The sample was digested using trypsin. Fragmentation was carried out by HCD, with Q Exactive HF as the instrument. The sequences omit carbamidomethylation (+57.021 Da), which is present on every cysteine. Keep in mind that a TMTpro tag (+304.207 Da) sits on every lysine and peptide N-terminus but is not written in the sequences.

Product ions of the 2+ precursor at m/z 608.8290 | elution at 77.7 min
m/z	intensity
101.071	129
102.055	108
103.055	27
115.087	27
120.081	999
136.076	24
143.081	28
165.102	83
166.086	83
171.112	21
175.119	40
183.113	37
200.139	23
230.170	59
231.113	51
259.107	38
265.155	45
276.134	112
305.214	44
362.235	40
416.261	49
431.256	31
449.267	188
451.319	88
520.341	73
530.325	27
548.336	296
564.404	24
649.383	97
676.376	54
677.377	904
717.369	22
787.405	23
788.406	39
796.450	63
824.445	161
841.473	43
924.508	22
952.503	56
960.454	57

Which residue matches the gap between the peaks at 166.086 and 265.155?
The residue mass of valine (V) is 99.068, which matches the gap of 99.069.

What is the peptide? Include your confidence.
GSVEFQVF
Match probability: 99%
Also possible: none found

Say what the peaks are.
[(120.08, "F immonium"), (677.38, "b4"), (548.34, "b3"), (449.27, "b2"), (824.45, "b5"), (101.07, "Q immonium"), (276.13, "internal FQ"), (102.06, "E immonium"), (649.38, "a4"), (166.09, "y1"), (520.34, "a3"), (796.45, "a5"), (952.50, "b6"), (265.16, "y2"), (305.21, "intact tag"), (362.24, "b1"), (431.26, "b2-H2O"), (530.33, "b3-H2O"), (924.51, "a6")]

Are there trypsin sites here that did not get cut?
No missed cleavages.